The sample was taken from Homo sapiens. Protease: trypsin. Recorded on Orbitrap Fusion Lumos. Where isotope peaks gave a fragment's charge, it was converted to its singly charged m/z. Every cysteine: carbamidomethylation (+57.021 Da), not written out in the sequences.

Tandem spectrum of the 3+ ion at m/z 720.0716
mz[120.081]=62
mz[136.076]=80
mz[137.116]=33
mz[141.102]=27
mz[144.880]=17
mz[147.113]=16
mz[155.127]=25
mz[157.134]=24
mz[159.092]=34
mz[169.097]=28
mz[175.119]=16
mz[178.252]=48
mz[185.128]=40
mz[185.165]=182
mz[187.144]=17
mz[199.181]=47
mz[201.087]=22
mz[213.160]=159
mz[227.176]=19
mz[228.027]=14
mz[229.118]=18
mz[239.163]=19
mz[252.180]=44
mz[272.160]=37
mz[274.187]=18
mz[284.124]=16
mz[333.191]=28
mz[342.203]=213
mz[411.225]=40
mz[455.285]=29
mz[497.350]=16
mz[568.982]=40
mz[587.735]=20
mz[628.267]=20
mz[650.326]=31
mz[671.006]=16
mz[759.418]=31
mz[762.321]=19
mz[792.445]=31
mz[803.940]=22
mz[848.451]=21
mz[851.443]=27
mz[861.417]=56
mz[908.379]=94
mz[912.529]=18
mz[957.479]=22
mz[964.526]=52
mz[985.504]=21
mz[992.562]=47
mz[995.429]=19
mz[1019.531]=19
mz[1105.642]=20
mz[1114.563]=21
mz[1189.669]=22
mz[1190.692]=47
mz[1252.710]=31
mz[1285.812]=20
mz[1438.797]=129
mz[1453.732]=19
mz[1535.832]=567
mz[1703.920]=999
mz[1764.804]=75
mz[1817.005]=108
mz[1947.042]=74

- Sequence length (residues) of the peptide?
  A total of 20 residues.

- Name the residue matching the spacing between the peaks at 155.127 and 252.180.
  Spacing 97.053 -> proline (P), residue mass 97.053.

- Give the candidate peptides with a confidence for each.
  IVELPAPADFLSLSSETK(+8.01)PK(+8.01), probability 99%

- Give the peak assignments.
  155.127 → y1
252.180 → y2
792.445 → y7
992.562 → y9
1105.642 → y10
1252.710 → y11
1535.832 → y14
803.940 → y15²⁺
1703.920 → y16
1817.005 → y17
213.160 → b2
342.203 → b3
455.285 → b4
137.116 → y1-H2O
759.418 → y14-H2O²⁺
964.526 → y18-H2O²⁺
185.165 → a2
141.102 → int. PA-CO
169.097 → int. PA
229.118 → int. VE
284.124 → int. PAD
411.225 → int. ELPA
120.081 → imm F

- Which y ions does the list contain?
  y1, y2, y7, y9, y10, y11, y14, y15, y16 and y17.

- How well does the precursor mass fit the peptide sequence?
  theoretical_mz=720.0707; error=+1.2 ppm.